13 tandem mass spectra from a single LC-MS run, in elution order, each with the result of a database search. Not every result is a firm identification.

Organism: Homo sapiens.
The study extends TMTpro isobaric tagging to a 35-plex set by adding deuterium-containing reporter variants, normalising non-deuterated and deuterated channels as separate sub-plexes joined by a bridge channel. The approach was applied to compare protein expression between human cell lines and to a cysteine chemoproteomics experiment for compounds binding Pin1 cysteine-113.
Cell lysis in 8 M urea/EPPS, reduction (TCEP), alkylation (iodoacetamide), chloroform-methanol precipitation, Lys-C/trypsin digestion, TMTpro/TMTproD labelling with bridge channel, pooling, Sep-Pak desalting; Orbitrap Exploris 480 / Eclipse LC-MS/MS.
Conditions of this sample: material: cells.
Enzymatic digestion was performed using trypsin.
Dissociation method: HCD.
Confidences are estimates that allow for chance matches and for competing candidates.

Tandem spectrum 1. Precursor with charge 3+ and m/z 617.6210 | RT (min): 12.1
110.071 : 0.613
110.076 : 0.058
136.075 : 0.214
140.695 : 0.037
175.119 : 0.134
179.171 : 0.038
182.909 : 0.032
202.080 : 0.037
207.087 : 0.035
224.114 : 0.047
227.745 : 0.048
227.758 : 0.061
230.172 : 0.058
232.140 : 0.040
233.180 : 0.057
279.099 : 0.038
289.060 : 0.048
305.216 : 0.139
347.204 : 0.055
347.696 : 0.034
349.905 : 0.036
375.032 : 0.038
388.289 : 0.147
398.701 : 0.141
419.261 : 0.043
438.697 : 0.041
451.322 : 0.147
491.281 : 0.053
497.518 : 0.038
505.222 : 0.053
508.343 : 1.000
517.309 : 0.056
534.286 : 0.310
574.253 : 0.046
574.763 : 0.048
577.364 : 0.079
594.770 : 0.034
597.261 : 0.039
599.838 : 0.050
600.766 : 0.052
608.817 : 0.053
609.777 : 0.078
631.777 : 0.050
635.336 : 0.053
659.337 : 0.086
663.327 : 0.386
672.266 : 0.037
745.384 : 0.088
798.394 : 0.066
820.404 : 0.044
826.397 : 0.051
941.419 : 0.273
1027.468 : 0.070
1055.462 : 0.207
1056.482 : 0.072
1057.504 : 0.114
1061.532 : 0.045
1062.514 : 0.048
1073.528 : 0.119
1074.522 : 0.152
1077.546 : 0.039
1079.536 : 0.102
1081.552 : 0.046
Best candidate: [+304.2071]-GGDEYDNHC[+47.9847]GK[+304.2071]
Confidence in the match: very likely
Mods: a TMTpro tag on the N-terminus, trioxidation on C9 and a TMTpro tag on K11
Calculated mass: 1849.8398 Da
Matched intensity: 60%
Assigned peaks: 451.322 is y1, 508.343 is y2, 659.337 is y3, 398.701 is y4(2+), 594.770 is y7(2+), 419.261 is b2, 534.286 is b3, 663.327 is b4, 826.397 is b5, 941.419 is b6, 1055.462 is b7, 672.266 is b9(2+), 635.336 is a4, 798.394 is a5, 1027.468 is a7, 279.099 is internal YD, 289.060 is internal HC[+47.9847], 110.071 is Imm-H, 136.075 is Imm-Y, 305.216 is whole tag

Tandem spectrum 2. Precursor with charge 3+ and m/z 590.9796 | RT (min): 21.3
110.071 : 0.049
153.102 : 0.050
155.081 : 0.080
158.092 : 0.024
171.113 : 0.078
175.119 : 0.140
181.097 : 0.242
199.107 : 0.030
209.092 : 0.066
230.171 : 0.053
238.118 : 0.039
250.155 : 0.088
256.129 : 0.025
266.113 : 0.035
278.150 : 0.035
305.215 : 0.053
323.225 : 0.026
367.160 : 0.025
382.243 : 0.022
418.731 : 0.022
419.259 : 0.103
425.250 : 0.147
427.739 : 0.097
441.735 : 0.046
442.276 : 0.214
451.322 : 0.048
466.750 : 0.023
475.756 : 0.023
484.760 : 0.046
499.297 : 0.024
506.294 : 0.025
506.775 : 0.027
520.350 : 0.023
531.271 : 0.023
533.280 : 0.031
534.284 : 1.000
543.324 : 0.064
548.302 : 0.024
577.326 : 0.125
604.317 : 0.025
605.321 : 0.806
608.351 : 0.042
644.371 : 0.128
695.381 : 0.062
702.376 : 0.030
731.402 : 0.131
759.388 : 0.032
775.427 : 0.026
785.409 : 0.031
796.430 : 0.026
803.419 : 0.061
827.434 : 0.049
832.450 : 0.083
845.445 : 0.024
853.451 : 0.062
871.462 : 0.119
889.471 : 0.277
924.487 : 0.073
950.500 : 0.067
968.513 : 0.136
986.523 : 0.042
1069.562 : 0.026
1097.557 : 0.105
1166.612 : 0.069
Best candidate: [+304.2071]-NDAPTPGT[-18.0106]STTPGLR
Confidence in the match: toss-up
Assigned peaks: 175.119 is y1, 442.276 is y4, 543.324 is y5, 644.371 is y6, 731.402 is y7, 871.462 is y9, 968.513 is y10, 484.760 is y10(2+), 1069.562 is y11, 1166.612 is y12, 419.259 is b1, 534.284 is b2, 605.321 is b3, 702.376 is b4, 803.419 is b5, 158.092 is y1-NH3, 425.250 is y4-NH3, 796.430 is y8-H2O, 853.451 is y9-H2O, 950.500 is y10-H2O, 475.756 is y10-H2O(2+), 785.409 is b5-H2O, 577.326 is a3, 775.427 is a5, 155.081 is internal PG, 171.113 is internal GL, 181.097 is internal PT-H2O, 199.107 is internal PT, 238.118 is internal PGT[-18.0106], 256.129 is internal TPG, 305.215 is whole tag

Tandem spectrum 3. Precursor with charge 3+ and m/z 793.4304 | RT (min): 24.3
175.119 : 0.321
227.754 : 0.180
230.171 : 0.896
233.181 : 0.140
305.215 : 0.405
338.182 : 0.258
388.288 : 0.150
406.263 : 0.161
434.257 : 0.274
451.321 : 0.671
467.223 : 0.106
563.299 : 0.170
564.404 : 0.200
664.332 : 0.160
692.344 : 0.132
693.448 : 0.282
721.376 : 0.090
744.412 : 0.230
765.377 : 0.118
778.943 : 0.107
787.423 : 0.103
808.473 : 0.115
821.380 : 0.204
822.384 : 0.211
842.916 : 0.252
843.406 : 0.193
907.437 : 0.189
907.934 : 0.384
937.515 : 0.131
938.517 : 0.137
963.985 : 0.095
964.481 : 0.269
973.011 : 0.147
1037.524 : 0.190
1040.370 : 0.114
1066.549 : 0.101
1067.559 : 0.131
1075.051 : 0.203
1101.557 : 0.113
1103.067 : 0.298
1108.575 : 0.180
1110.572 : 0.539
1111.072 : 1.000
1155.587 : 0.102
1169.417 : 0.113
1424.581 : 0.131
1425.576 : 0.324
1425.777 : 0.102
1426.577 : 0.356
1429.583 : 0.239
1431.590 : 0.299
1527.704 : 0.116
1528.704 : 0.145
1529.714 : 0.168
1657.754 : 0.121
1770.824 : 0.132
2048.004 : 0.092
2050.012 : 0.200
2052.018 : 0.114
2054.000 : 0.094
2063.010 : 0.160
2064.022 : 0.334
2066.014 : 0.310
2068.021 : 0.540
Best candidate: [+304.2071]-EEEEGK[+304.2071]EEDEIK[+304.2071] isolated at M+2
Confidence in the match: near certain
Mods: a TMTpro tag on the N-terminus, a TMTpro tag on K6 and a TMTpro tag on K12
Calculated mass: 2375.2526 Da
Matched intensity: 23%
Assigned peaks: 451.321 is y1, 564.404 is y2, 693.448 is y3, 808.473 is y4, 937.515 is y5, 1066.549 is y6, 434.257 is b1, 563.299 is b2, 692.344 is b3, 821.380 is b4, 406.263 is a1, 305.215 is whole tag, 822.384 is b4+i, 938.517 is y5+i, 1067.559 is y6+i

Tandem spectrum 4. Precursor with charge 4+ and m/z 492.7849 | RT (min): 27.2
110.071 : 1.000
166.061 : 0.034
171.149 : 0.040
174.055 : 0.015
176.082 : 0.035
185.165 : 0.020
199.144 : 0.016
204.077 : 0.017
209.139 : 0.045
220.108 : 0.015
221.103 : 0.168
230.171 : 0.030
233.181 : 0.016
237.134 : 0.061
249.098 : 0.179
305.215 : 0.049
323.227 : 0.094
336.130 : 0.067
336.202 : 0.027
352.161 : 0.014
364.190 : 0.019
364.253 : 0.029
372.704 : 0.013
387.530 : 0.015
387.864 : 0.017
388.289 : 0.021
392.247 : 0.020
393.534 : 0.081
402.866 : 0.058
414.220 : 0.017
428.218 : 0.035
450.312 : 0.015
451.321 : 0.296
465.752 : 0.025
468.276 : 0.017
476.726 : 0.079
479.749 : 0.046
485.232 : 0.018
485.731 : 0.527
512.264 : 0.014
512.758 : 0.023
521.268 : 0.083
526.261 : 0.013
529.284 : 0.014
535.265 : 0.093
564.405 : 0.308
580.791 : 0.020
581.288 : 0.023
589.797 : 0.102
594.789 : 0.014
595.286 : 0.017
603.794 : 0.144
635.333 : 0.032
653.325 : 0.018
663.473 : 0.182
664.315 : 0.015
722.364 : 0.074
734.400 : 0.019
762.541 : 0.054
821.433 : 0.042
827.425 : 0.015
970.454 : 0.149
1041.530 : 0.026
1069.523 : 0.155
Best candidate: [+304.2071]-Q[-17.0265]HSSQDVHVVLK[+304.2071]
Confidence in the match: toss-up
Next best: [+304.2071]-QHSSQ[-17.0265]DVHVVLK[+304.2071] - long shot
Same sequence; the site is what is uncertain.
Assigned peaks under the best match: 451.321 is y1, 564.405 is y2, 663.473 is y3, 762.541 is y4, 364.190 is b4(2+), 428.218 is b5(2+), 970.454 is b6, 485.731 is b6(2+), 1069.523 is b7, 535.265 is b7(2+), 603.794 is b8(2+), 402.866 is b8(3+), 653.325 is b9(2+), 476.726 is b6-H2O(2+), 526.261 is b7-H2O(2+), 594.789 is b8-H2O(2+), 595.286 is b8-NH3(2+), 1041.530 is a7, 171.149 is internal VV-CO, 199.144 is internal VV, 209.139 is internal VH-CO, 237.134 is internal VH, 336.202 is internal VHV, 352.161 is internal DVH, 110.071 is Imm-H, 305.215 is whole tag

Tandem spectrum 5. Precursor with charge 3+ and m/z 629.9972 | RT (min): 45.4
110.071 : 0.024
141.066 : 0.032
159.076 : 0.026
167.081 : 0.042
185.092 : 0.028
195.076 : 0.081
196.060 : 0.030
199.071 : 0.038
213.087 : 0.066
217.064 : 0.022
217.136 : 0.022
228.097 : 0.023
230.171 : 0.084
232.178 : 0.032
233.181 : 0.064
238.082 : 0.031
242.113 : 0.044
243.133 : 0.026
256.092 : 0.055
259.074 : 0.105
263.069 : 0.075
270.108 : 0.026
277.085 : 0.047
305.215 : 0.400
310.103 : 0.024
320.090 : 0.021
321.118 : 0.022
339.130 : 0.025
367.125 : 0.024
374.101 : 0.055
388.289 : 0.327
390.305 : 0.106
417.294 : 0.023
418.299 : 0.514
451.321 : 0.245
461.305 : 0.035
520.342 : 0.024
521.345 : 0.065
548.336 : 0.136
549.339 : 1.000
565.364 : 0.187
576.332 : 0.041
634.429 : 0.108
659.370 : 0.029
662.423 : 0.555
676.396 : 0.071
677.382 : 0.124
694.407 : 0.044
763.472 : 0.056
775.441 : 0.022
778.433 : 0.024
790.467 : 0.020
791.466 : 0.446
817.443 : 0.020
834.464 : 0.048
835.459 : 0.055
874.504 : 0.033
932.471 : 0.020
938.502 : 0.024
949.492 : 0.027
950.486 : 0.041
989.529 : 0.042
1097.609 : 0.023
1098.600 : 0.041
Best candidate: no reliable match

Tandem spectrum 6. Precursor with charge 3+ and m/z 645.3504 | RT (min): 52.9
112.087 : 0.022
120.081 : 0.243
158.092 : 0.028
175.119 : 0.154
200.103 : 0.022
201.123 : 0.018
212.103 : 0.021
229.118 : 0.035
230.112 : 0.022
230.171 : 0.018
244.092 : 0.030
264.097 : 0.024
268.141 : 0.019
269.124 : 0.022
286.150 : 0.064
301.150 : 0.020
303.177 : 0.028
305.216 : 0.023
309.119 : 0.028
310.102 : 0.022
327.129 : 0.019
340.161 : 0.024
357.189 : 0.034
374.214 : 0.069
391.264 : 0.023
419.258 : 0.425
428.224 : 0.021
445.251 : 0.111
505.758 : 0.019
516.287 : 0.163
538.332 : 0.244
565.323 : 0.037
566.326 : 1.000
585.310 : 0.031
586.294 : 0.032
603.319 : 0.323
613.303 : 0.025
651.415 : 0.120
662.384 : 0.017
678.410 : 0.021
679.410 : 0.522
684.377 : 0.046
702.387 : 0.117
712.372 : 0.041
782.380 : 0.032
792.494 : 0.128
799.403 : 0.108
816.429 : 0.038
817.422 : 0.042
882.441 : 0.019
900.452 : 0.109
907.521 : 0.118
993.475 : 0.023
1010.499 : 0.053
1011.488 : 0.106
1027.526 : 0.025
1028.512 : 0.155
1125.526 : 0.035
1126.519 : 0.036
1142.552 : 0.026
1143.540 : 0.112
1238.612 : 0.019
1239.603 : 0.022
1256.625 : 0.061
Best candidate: [+304.2071]-NFILDQT[-18.0106]NVSAAAQR
Confidence in the match: very likely
Mods: a TMTpro tag on the N-terminus and dehydration on T7
Calculated mass: 1933.0342 Da
Matched intensity: 83%
Assigned peaks: 175.119 is y1, 303.177 is y2, 374.214 is y3, 445.251 is y4, 516.287 is y5, 603.319 is y6, 702.387 is y7, 816.429 is y8, 1027.526 is y10, 1142.552 is y11, 419.258 is b1, 566.326 is b2, 679.410 is b3, 792.494 is b4, 907.521 is b5, 158.092 is y1-NH3, 286.150 is y2-NH3, 357.189 is y3-NH3, 428.224 is y4-NH3, 585.310 is y6-H2O, 586.294 is y6-NH3, 684.377 is y7-H2O, 799.403 is y8-NH3, 882.441 is y9-NH3, 1010.499 is y10-NH3, 505.758 is y10-NH3(2+), 1125.526 is y11-NH3, 1238.612 is y12-NH3, 662.384 is b3-NH3, 391.264 is a1, 538.332 is a2, 651.415 is a3, 200.103 is internal AQ, 201.123 is internal LD-CO, 212.103 is internal QT[-18.0106], 229.118 is internal LD, 230.112 is internal SAA, 244.092 is internal DQ, 301.150 is internal NVS, 309.119 is internal DQT[-18.0106]-H2O, 327.129 is internal DQT[-18.0106], 112.087 is Imm-R-NH3, 120.081 is Imm-F, 305.216 is whole tag

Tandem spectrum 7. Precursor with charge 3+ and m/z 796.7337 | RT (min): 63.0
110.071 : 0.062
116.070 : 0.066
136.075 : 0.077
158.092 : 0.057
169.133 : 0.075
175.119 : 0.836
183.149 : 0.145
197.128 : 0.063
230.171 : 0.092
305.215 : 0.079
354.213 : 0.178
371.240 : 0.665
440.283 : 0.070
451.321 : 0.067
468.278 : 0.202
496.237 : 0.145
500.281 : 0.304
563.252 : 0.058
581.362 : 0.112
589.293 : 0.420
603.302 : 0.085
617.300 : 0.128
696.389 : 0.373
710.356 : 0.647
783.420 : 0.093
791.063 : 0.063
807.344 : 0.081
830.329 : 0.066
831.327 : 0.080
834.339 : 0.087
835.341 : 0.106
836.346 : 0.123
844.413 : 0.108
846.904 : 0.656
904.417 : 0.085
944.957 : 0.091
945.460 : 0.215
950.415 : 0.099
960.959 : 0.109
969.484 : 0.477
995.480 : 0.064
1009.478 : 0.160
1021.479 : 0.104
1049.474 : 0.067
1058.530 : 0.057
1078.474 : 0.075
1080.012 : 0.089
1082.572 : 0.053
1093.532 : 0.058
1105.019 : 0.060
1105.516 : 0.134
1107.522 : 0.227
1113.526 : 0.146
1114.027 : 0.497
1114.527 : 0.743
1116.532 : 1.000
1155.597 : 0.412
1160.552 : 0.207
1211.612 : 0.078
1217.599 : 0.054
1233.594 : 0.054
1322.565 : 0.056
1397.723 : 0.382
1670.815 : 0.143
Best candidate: not identified

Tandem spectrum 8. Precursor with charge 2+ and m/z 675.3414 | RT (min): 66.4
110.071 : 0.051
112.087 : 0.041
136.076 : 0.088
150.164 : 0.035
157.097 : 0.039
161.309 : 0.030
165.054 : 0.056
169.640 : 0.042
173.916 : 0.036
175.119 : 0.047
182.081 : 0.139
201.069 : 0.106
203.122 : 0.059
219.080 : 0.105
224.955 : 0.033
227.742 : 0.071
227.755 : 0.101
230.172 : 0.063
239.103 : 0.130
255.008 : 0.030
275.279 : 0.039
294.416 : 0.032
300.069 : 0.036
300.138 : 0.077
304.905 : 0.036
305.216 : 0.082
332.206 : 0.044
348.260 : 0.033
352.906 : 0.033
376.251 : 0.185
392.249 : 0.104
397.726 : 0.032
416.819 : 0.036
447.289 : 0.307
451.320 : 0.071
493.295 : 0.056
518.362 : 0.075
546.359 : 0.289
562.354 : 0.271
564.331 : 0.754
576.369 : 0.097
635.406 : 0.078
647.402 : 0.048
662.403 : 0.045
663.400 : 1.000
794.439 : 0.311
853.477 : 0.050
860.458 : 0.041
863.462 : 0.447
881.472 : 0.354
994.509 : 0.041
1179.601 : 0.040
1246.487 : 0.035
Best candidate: [+304.2071]-STAVMSMVGY
Confidence in the match: near certain
Mods: a TMTpro tag on the N-terminus
Calculated mass: 1348.6691 Da
Matched intensity: 60%
Assigned peaks: 182.081 is y1, 239.103 is y2, 392.249 is b1, 493.295 is b2, 564.331 is b3, 663.400 is b4, 794.439 is b5, 881.472 is b6, 863.462 is b6-H2O, 994.509 is b7-H2O, 635.406 is a4, 853.477 is a6, 157.097 is internal VG, 201.069 is internal MS-H2O, 219.080 is internal MS, 136.076 is Imm-Y, 305.216 is whole tag

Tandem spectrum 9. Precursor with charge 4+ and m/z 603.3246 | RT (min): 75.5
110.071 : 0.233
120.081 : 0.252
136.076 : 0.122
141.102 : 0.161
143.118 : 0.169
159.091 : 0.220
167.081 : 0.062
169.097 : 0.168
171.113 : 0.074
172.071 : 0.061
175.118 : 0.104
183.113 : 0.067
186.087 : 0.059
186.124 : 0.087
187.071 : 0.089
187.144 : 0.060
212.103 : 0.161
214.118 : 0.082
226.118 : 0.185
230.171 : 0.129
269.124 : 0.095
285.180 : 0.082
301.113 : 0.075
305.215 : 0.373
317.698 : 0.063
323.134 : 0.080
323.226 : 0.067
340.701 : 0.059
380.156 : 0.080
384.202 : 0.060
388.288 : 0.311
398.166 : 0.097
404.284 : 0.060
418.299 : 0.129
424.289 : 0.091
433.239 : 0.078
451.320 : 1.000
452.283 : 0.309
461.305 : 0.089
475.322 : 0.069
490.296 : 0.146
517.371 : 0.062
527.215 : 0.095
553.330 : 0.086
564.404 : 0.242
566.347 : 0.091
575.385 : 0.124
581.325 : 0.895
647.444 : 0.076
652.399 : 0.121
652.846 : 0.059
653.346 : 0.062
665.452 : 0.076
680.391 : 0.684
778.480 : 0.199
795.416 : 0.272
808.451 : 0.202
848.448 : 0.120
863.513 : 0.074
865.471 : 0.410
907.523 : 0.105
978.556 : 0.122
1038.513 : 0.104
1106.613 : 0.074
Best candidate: [+304.2071]-FEVQGLQPNGEEMT[-18.0106]LK[+304.2071]
Confidence in the match: likely
Next best: [+304.2071]-FEVQGLQPNGEE[-18.0106]MTLK[+304.2071] - long shot
Same sequence; the site is what is uncertain.
Assigned peaks under the best match: 451.320 is y1, 564.404 is y2, 647.444 is y3, 778.480 is y4, 907.523 is y5, 652.846 is y9(2+), 452.283 is b1, 581.325 is b2, 680.391 is b3, 808.451 is b4, 865.471 is b5, 978.556 is b6, 1106.613 is b7, 848.448 is b5-NH3, 424.289 is a1, 553.330 is a2, 652.399 is a3, 143.118 is internal GL-CO, 171.113 is internal GL, 172.071 is internal NG, 186.087 is internal QG, 187.071 is internal GE, 212.103 is internal PN, 226.118 is internal QP, 269.124 is internal PNG, 301.113 is internal NGE, 398.166 is internal PNGE, 120.081 is Imm-F, 305.215 is whole tag, 653.346 is y9(2+)+i

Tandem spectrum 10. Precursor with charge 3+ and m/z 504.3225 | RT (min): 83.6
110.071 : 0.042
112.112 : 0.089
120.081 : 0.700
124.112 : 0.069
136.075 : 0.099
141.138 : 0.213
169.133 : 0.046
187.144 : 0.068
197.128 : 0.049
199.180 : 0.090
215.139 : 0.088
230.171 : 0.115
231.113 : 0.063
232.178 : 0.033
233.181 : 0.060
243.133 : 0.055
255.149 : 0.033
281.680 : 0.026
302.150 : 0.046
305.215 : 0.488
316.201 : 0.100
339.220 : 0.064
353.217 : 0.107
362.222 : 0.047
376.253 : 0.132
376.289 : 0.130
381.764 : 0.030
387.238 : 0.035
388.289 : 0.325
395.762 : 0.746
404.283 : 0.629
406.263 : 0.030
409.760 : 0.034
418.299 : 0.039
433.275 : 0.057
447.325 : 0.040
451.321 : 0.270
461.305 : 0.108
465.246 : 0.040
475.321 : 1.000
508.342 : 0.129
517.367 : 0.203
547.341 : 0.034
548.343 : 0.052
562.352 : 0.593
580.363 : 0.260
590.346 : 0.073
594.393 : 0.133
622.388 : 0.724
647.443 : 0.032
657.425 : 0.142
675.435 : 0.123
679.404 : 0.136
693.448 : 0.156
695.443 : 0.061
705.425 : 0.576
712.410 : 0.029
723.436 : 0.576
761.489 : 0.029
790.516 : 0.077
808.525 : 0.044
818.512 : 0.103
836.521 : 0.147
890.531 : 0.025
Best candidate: [+304.2071]-VAFTLLE[-18.0106]K[+304.2071]
Confidence in the match: very likely
Mods: a TMTpro tag on the N-terminus, dehydration on E7 and a TMTpro tag on K8
Calculated mass: 1509.9416 Da
Matched intensity: 62%
Assigned peaks: 451.321 is y1, 562.352 is y2, 281.680 is y2(2+), 675.435 is y3, 404.283 is b1, 475.321 is b2, 622.388 is b3, 723.436 is b4, 836.521 is b5, 657.425 is y3-H2O, 705.425 is b4-H2O, 818.512 is b5-H2O, 376.289 is a1, 447.325 is a2, 594.393 is a3, 695.443 is a4, 808.525 is a5, 187.144 is internal TL-CO, 197.128 is internal TL-H2O, 215.139 is internal TL, 120.081 is Imm-F, 305.215 is whole tag

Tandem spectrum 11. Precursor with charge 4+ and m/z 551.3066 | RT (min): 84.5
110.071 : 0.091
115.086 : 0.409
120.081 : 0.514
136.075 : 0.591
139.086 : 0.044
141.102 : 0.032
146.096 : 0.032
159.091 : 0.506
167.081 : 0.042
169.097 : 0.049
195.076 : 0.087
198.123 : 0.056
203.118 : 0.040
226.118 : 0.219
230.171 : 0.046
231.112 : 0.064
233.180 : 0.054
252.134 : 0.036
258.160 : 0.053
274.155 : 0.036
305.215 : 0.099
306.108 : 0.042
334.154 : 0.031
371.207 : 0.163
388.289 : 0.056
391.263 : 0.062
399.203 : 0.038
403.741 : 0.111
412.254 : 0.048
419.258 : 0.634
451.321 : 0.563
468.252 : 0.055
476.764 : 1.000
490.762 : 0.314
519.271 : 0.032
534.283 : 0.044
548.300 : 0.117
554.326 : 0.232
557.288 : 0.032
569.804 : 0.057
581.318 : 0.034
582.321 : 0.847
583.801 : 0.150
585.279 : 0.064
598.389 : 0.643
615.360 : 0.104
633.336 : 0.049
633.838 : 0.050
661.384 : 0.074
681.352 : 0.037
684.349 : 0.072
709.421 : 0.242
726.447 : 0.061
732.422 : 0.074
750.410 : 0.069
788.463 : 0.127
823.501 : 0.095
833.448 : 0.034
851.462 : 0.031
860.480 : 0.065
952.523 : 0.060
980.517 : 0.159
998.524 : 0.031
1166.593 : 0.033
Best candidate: unidentified

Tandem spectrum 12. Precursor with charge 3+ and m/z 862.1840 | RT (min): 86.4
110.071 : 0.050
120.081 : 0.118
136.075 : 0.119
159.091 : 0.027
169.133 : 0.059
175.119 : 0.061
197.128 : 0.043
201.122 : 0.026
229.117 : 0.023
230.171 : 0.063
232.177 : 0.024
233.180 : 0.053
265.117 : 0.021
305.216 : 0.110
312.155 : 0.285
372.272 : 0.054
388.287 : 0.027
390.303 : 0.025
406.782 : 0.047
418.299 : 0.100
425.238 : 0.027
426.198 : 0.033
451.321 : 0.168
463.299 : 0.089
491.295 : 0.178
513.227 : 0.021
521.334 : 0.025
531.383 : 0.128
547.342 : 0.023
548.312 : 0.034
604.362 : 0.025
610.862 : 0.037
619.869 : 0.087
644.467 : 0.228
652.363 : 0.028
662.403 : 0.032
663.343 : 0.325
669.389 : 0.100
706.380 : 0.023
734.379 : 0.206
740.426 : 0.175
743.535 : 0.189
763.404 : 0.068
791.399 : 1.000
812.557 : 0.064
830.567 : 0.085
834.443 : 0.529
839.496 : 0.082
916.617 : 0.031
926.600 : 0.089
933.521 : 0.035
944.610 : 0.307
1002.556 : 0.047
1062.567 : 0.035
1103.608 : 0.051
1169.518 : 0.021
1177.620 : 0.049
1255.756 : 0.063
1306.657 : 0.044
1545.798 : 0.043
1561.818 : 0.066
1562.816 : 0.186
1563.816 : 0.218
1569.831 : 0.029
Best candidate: [+304.2071]-LLIVSNPVDILTYVAW[+31.9898]K[+304.2071]
Confidence in the match: likely
Next best: [+304.2071]-LIIVSNPVDILTYVAW[+31.9898]K[+304.2071] - long shot
These differ only by I and L, which have the same mass.
Assigned peaks under the best match: 451.321 is y1, 669.389 is y2, 740.426 is y3, 839.496 is y4, 1002.556 is y5, 1103.608 is y6, 418.299 is b1, 531.383 is b2, 644.467 is b3, 743.535 is b4, 830.567 is b5, 944.610 is b6, 1255.756 is b9, 652.363 is y2-NH3, 812.557 is b5-H2O, 926.600 is b6-H2O, 390.303 is a1, 916.617 is a6, 312.155 is internal PVD, 425.238 is internal PVDI, 426.198 is internal NPVD, 136.075 is Imm-Y, 159.091 is Imm-W, 305.216 is whole tag

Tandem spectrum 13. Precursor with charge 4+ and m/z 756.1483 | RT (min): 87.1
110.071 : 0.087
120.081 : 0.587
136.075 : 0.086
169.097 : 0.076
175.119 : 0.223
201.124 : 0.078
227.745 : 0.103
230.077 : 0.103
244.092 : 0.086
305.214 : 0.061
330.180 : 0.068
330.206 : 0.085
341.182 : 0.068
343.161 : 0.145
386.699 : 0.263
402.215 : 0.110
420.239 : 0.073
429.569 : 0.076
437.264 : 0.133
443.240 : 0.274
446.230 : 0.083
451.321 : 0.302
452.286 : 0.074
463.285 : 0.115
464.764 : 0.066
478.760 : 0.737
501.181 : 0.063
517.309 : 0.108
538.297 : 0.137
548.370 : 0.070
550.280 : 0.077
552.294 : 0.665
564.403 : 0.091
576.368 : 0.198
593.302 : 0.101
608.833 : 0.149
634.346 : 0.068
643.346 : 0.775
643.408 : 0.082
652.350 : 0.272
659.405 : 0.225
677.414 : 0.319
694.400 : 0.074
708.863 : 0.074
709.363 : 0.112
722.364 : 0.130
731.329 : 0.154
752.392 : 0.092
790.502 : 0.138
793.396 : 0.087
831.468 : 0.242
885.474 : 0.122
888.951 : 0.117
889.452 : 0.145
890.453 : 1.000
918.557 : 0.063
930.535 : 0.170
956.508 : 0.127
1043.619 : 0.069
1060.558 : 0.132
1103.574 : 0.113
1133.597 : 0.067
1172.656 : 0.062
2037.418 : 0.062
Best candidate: [+304.2071]-HSQDLAFLSMLNDIAAVPATAMPFR isolated at M+1
Confidence in the match: near certain
Mods: a TMTpro tag on the N-terminus
Calculated mass: 3019.5584 Da
Matched intensity: 64%
Assigned peaks: 175.119 is y1, 550.280 is y4, 722.364 is y6, 793.396 is y7, 890.453 is y8, 1060.558 is y10, 386.699 is b4(2+), 885.474 is b5, 443.240 is b5(2+), 956.508 is b6, 478.760 is b6(2+), 1103.574 is b7, 552.294 is b7(2+), 608.833 is b8(2+), 652.350 is b9(2+), 888.951 is b13(2+), 402.215 is y3-NH3, 643.346 is b9-H2O(2+), 708.863 is b10-H2O(2+), 709.363 is b10-NH3(2+), 169.097 is internal PA, 201.124 is internal LS, 230.077 is internal ND, 244.092 is internal QD, 341.182 is internal PATA, 343.161 is internal LND, 110.071 is Imm-H, 120.081 is Imm-F, 305.214 is whole tag, 889.452 is b13(2+)+i